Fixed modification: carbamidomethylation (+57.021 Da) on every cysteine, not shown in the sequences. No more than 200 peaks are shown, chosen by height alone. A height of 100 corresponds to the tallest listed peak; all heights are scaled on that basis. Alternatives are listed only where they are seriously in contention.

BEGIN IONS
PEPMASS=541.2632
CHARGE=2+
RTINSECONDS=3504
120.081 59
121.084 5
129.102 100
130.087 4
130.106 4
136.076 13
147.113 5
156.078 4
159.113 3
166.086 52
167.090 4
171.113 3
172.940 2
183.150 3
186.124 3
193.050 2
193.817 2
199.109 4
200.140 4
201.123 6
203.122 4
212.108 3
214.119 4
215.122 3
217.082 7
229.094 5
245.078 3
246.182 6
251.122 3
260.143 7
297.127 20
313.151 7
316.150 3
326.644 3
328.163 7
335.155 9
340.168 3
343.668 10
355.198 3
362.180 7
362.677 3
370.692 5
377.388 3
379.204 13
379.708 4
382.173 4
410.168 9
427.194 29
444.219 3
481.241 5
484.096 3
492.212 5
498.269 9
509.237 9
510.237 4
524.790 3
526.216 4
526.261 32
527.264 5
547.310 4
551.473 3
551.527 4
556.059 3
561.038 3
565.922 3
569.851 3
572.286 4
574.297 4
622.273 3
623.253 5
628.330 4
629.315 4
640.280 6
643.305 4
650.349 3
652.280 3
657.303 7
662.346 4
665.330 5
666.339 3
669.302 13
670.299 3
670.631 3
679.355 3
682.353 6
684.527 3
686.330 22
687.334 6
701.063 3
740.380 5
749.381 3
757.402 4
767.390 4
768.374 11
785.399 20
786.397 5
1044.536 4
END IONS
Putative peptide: MKPTNNVMF (firm, 98%)
Mods: none
Formula: C47H76N12O13S2
Calculated monoisotopic mass: 1080.5096 Da
Bond coverage: 5 of 8
Precursor neutral mass: 1080.512 Da
Residues whose order the peaks leave open: M1-K2, P3-N5
Fragment ions:
120.081	Imm-F
166.086	y1
526.261	int PTNNV
427.194	int PTNN
686.330	b6
297.127	y2
785.399	b7
669.302	b6-NH3
768.374	b7-NH3
343.668	b6++
335.155	b6-NH3++
260.143	b2
657.303	int PTNNVM
313.151	int PTN
328.163	int NNV
687.334	b6 isotope
786.397	b7 isotope
527.264	int PTNNV isotope
121.084	Imm-F isotope
757.402	a7
767.390	b7-H2O
572.286	b5
167.090	y1 isotope
340.168	b3-NH3

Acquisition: Peptides were generated by digestion with Asp-N. Instrument: Orbitrap Exploris 480, HCD.